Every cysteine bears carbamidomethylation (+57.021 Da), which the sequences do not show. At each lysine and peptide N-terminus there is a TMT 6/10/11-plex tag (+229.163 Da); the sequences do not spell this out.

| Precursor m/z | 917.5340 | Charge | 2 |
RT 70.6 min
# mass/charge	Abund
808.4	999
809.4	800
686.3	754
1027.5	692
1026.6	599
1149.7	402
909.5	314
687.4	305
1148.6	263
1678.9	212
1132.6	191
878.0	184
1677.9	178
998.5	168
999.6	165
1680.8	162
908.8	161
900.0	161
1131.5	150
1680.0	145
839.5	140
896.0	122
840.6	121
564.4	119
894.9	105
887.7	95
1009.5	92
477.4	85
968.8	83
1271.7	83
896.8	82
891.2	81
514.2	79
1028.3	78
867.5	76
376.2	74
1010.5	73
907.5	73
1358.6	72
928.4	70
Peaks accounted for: [(808.4, "y5"), (686.3, "b4"), (1026.6, "b7"), (687.4, "b4+i"), (1148.6, "y8"), (998.5, "a7"), (908.8, "p-H2O(2+)"), (1131.5, "y8-NH3"), (564.4, "y3"), (1009.5, "b7-NH3"), (477.4, "y2"), (514.2, "b2"), (376.2, "y1"), (1010.5, "b7-NH3+i"), (907.5, "y6")]
Possible peptides:
  QRGDQLVPFSTK (99%)
Modifications: only the fixed ones
Theoretical neutral mass: 1833.0514 Da
Precursor mass error: +1.1 ppm
Intensity explained: 45%
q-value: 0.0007
Organism: Homo sapiens
Neutral mass: 1833.053 Da
Residues whose order the peaks leave open: Q1-R2, G3-D4, Q5-L6, P8-F9

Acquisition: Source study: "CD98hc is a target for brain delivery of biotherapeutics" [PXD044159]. The sample originates from Homo sapiens. The peptides result from digestion with trypsin. The peptide ions were fragmented by CID; the mass spectrometer was Orbitrap Fusion. Low-resolution MS/MS; allow 0.5 m/z on fragment masses.